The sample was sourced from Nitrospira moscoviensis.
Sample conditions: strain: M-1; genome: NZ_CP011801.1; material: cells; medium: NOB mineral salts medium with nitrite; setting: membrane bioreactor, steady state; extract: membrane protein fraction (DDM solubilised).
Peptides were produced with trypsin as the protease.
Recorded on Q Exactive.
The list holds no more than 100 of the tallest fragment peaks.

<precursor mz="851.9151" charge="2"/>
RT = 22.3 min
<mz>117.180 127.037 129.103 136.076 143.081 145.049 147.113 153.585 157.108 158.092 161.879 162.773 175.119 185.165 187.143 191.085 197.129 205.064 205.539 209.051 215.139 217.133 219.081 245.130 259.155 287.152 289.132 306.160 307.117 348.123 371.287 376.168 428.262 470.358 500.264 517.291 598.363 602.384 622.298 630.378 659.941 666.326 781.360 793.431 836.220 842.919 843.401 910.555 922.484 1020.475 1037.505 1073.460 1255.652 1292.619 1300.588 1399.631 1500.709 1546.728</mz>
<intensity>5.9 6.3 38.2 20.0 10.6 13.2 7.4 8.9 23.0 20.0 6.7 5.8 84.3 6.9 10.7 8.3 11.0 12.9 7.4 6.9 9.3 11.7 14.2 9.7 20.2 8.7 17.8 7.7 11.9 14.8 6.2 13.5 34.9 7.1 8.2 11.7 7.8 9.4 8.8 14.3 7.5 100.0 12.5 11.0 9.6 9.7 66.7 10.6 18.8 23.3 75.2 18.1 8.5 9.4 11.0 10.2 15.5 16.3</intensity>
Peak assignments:
175.12  y1 +R
306.16  y2 +M
666.33  y6
781.36  y7 +D
1073.46  y9 +YE
1300.59  y11 +NI
1546.73  y13 +FV
517.29  b4
630.38  b5 +I
793.43  b6 +Y
922.48  b7 +E
1037.51  b8 +D
157.11  y1-H2O
158.09  y1-NH3
289.13  y2-NH3
376.17  y3-NH3
287.15  b2-NH3
500.26  b4-NH3
1020.48  b8-NH3
1292.62  b11-H2O
842.92  prec-H2O++
843.40  prec-NH3++
191.09  internal SM-CO
219.08  internal SM
136.08  Y immonium
Plausible peptides:
1) RFVNIYEDTATSMR (0.99)
Chemical formula: C73H115N21O24S; Precursor mass error: +0.7 ppm; Intensity explained: 63%; Bonds covered: 9 of 13; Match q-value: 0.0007; Measured neutral mass: 1701.816 Da; Order taken from the database: F2-V3, T9-S12